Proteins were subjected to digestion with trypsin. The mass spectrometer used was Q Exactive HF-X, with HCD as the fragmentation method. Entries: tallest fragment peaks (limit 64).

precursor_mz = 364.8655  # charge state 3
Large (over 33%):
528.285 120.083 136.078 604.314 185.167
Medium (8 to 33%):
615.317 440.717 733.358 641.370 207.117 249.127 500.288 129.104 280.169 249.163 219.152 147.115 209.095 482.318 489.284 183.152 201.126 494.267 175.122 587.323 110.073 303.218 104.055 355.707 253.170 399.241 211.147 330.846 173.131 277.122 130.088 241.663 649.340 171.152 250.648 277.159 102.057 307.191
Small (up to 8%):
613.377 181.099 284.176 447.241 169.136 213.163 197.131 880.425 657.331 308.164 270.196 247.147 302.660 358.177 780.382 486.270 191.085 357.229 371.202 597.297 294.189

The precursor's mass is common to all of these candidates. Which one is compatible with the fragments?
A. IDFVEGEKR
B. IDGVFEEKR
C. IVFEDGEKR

Answer C: IVFEDGEKR. The counts of b and y ions that match are 3 for A, 2 for B and 9 for C.

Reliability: near certain, 99%
Fragment ions:
175.122  y1
303.218  y2
489.284  y4
604.314  y5
302.660  y5^2
733.358  y6
880.425  y7
440.717  y7^2
213.163  b2
358.177  y6-H2O^2
185.167  a2
102.057  imm. E
120.083  imm. F